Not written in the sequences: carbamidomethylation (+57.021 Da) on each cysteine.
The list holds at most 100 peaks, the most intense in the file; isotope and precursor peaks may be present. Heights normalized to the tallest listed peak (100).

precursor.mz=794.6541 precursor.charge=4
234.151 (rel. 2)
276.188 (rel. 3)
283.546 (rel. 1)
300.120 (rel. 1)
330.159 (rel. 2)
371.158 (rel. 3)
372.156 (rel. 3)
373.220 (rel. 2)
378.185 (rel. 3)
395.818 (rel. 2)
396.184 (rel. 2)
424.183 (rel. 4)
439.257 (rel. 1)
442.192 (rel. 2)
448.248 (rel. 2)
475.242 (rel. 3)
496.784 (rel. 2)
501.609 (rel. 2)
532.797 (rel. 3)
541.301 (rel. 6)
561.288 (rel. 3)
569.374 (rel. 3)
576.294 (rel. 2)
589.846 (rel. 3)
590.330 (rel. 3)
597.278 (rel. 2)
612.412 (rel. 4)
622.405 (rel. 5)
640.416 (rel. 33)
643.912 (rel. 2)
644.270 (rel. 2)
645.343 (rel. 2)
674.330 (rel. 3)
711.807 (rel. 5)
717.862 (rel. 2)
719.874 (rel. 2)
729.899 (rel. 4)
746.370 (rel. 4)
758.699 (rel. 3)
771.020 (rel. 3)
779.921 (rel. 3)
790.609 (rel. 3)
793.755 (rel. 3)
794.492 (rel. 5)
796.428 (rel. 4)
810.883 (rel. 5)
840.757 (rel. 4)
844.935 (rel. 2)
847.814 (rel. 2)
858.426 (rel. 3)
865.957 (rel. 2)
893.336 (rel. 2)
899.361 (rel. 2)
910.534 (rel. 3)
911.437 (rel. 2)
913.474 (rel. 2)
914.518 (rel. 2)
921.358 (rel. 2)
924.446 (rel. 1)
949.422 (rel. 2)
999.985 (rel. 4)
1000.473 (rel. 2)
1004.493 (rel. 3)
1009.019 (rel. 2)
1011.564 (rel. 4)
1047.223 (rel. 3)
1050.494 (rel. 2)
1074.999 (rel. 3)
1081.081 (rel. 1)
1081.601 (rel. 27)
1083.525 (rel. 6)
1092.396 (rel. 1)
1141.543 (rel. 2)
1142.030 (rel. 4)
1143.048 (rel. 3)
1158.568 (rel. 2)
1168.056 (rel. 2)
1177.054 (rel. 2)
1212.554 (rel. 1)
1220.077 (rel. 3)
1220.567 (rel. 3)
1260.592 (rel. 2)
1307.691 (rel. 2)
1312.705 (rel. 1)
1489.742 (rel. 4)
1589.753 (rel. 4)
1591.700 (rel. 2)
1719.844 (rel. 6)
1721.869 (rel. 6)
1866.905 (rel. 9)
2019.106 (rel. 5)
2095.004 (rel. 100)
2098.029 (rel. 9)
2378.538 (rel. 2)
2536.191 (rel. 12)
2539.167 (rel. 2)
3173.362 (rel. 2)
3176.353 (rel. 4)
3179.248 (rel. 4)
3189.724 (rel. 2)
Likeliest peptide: RVIISAPSADAPMFVMGVNHEK[+86.0368]YDNSLK 25%; or RVIISAPSADAPMFVMGVNHEKYDNSLK[+86.0368] 10%
The peaks do not settle the modification site.
Observed mass: 3174.587 Da
Ion assignments (first sequence): 276.188 -> b5-H2O++ | 371.158 -> int PSAD | 378.185 -> int MFV | 442.192 -> int PSADA | 475.242 -> int PMFV | 496.784 -> b10-H2O++ | 532.797 -> b11-NH3++ | 541.301 -> b11++ | 569.374 -> b5 | 576.294 -> y5 | 622.405 -> b6-H2O | 640.416 -> b6 | 719.874 -> b14-H2O++ | 810.883 -> y13++ | 913.474 -> b18-NH3++ | 1074.999 -> y18-NH3++ | 1081.601 -> b11 | 1083.525 -> y18++ | 1168.056 -> y20-NH3++ | 1220.077 -> y21++ | 1489.742 -> y12 | 1719.844 -> y14 | 1866.905 -> y15 | 2095.004 -> y17 | 2536.191 -> y22

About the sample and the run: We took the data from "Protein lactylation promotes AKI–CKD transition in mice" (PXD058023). The sample was sourced from Mus musculus. Recorded for this sample: material: kidney. Proteins were proteolysed with trypsin. Note that the instrument was timsTOF Pro. Charge deconvolution was applied to those fragments whose charge was readable.